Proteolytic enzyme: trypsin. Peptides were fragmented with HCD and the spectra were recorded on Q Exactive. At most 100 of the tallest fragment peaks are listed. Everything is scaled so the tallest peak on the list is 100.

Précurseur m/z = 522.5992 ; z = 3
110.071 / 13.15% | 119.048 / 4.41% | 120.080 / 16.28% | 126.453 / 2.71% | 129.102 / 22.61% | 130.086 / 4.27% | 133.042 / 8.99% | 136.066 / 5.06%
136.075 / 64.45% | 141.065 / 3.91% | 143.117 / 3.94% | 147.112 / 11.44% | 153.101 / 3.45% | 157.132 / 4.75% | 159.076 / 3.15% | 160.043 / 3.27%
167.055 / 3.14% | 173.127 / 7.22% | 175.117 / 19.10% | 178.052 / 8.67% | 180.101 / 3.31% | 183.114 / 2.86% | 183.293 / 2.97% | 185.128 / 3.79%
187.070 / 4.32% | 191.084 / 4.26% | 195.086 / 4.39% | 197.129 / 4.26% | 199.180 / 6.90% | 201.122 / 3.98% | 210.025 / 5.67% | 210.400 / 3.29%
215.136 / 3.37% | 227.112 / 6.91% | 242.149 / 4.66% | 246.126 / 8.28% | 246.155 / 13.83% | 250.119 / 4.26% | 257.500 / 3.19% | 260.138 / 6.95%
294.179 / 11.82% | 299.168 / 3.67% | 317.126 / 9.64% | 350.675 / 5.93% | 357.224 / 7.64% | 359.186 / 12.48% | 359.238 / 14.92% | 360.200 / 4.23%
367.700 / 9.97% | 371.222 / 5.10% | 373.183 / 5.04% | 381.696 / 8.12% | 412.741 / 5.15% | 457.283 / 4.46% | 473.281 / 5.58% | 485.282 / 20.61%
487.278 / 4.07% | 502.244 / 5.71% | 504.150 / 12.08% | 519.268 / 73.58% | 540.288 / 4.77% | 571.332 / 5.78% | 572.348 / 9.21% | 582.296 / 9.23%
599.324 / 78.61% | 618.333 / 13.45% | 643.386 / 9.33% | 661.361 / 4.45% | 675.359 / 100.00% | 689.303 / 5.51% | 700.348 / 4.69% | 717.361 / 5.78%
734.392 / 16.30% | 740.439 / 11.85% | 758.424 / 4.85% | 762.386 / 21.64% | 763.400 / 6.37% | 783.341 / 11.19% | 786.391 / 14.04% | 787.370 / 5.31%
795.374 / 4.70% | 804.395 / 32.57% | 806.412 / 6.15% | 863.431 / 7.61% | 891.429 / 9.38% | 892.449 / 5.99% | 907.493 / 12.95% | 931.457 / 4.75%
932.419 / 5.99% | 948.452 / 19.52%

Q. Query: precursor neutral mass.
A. Computed: 1564.776 Da. Method: (m/z − 1.00728) × 3.

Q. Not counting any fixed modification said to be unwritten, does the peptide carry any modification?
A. Yes. Modification(s): carbamidomethylation on C10.

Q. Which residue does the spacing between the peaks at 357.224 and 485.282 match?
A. Gap: 128.058 | Match: glutamine (Q) | Residue mass: 128.059

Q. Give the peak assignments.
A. 675.359 = y6, 599.324 = b5, 519.268 = y4, 136.075 = Y immonium, 804.395 = y7, 762.386 = b6, 485.282 = b4, 948.452 = b8, 175.117 = y1, 734.392 = a6, 359.238 = y3, 786.391 = y7-H2O, 246.155 = y2, 618.333 = y5, 317.126 = int(GVC(cam)), 891.429 = b7, 582.296 = b5-NH3, 133.042 = C(cam) immonium, 381.696 = b6^2, 357.224 = b3, 863.431 = a7, 260.138 = y4^2, 571.332 = a5, 502.244 = y4-NH3, 787.370 = y7-NH3, 373.183 = b6-NH3^2, 157.132 = int(IA-CO), 457.283 = a4, 187.070 = int(EG), 185.128 = int(IA), 159.076 = int(EG-CO)

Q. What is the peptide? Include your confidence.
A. TRVQNYEGVC(cam)IAR (99%)

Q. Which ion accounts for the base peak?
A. The signal at m/z 675.359 corresponds to y6, namely the last 6 residues (GVCIAR), charge 1+.

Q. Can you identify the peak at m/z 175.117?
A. The identity of the m/z 175.117 peak is y1: the last residue (R), charge 1+.

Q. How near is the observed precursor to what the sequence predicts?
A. The error is -1.4 ppm relative to the theoretical m/z of 522.5999.